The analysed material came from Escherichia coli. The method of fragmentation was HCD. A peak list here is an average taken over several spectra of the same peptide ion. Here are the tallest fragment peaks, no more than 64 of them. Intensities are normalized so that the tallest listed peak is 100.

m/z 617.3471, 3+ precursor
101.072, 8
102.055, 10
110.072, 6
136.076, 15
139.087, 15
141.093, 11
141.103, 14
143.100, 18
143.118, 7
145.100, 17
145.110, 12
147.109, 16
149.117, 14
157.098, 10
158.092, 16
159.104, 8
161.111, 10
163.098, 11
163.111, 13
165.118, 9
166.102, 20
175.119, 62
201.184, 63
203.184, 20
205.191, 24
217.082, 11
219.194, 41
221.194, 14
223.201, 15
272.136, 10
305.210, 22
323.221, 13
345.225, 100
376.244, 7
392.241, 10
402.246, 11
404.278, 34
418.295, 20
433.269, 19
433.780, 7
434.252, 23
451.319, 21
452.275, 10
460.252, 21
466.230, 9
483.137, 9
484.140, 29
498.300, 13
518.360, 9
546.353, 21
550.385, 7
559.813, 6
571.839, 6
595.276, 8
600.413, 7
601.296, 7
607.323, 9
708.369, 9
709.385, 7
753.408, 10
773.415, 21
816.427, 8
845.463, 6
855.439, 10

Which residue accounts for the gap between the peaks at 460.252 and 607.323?
With a residue mass of 147.068, phenylalanine (F) matches the gap of 147.071.

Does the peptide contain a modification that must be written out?
Yes. Modification(s): an iTRAQ 8-plex tag on the N-terminus, an iTRAQ 8-plex tag on K2 and deamidation on N7.

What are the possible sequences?
(itraq8)-EK(itraq8)EFTFN(deam)GIR - 0.99

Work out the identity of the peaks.
175.12 -> y(1); 345.23 -> y(3); 460.25 -> y(4); 607.32 -> y(5); 708.37 -> y(6); 855.44 -> y(7); 434.25 -> b(1); 433.78 -> b(2)++; 498.30 -> b(3)++; 571.84 -> b(4)++; 753.41 -> b(7)++; 158.09 -> y(1)-NH3; 773.42 -> b(8)-NH3++; 102.06 -> immonium E; 305.21 -> cleaved tag

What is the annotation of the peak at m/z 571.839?
The signal at m/z 571.839 corresponds to b(4)++, namely the first 4 residues (EKEF), charge 2+.